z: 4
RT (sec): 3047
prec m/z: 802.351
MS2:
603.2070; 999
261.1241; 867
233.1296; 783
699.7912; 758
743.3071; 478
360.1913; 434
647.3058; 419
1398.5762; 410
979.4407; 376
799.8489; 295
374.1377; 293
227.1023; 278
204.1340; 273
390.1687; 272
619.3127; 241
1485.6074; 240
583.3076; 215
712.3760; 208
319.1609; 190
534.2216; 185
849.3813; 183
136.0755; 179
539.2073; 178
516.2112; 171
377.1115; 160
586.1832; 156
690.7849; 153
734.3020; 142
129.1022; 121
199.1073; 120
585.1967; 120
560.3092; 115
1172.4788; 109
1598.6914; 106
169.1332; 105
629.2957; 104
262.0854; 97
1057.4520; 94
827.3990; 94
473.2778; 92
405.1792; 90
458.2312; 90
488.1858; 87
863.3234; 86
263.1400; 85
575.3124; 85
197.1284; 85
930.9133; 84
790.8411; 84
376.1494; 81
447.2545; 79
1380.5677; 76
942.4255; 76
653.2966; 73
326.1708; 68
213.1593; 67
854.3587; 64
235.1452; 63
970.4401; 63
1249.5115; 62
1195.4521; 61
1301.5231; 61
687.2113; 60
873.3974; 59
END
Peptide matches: {"M(+15.99)LESGLPEM(+15.99)NDPYVLSPEDDDDHQKDGK": "99%"}
Modifications: oxidation on M1 and oxidation on M9; Calculated mass: 3205.3704 Da; Backbone bonds with an ion: 21 of 27; Protein: Zinc finger protein 384 (ZNF384, Q8TF68); Residues: 199-226; Protein's organism: Homo sapiens
Peak labels: {"y2+": 204.1340, "y3+": 319.1609, "y4+": 447.2545, "y5+": 575.3124, "y6+": 712.3760, "y7+": 827.3990, "y8+": 942.4255, "y9+": 1057.4520, "y10+": 1172.4788, "y11+": 1301.5231, "y12+": 1398.5762, "y12++": 699.7912, "y13+": 1485.6074, "y13++": 743.3071, "y14+": 1598.6914, "y14++": 799.8489, "y15++": 849.3813, "y16++": 930.9133, "y17++": 979.4407, "y17+++": 653.2966, "b2+": 261.1241, "b3+": 390.1687, "b5+": 534.2216, "b6+": 647.3058, "b8+": 873.3974, "b11+": 1249.5115, "b24++": 1380.5677, "y1-H2O+": 129.1022, "y12-H2O++": 690.7849, "y13-H2O++": 734.3020, "y14-H2O++": 790.8411, "y17-H2O++": 970.4401, "b2-CH4SO+": 197.1284, "b3-CH4SO+": 326.1708, "b5-H2O+": 516.2112, "b6-CH4SO+": 583.3076, "b6-H2O+": 629.2957, "a2+": 233.1296, "a6+": 619.3127, "internal PE-CO": 199.1073, "internal VL": 213.1593, "internal PE": 227.1023, "internal YV-CO": 235.1452, "internal M(+15.99)N": 262.0854, "internal YV": 263.1400, "internal PYV": 360.1913, "internal PEM(+15.99)": 374.1377, "internal DPY": 376.1494, "internal M(+15.99)ND": 377.1115, "internal PYVL": 473.2778, "internal PYVLS": 560.3092, "internal PEM(+15.99)ND": 603.2070, "internal PEDDDD": 687.2113, "Y immonium": 136.0755}

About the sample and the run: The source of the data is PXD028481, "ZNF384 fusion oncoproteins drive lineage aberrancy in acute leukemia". The sample originates from Homo sapiens. Peptides were generated by digestion with trypsin. The fragmentation method was HCD, and the measurements were made on Q Exactive.